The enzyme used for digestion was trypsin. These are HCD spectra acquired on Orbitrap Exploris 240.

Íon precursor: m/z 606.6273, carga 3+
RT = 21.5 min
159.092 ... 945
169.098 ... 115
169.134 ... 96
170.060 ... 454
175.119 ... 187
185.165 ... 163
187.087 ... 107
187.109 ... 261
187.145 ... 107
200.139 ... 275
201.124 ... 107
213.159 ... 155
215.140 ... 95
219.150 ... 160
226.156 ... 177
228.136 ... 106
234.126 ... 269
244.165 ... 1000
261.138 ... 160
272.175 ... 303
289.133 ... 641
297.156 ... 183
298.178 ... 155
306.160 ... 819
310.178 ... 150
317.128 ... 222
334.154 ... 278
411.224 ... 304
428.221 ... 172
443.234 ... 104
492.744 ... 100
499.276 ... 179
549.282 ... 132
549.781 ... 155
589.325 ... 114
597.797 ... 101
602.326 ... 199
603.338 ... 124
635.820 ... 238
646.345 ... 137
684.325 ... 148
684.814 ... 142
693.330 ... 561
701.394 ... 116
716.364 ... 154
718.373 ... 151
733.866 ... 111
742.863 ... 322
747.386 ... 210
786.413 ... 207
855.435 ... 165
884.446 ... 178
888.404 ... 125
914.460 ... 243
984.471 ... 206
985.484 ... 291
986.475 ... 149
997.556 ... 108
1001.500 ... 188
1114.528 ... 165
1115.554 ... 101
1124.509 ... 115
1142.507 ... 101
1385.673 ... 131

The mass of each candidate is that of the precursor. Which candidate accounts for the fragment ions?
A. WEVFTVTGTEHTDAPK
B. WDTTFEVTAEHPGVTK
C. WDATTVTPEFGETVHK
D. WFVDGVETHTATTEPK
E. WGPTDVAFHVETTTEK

D, that is, WFVDGVETHTATTEPK. Compare the matched b and y ions: 1 for A, 0 for B, 0 for C, 12 for D and 0 for E.

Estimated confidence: firm
Peaks accounted for: 159.092 = imm W; 187.109 = y3 2+; 226.156 = y2-H2O; 244.165 = y2; 306.160 = a2; 334.154 = b2; 635.820 = y12 2+; 646.345 = y6; 684.325 = y13-H2O 2+; 684.814 = y13-NH3 2+; 693.330 = y13 2+; 733.866 = y14-H2O 2+; 742.863 = y14 2+; 747.386 = y7; 884.446 = y8; 985.484 = y9; 1114.528 = y10; 1385.673 = y13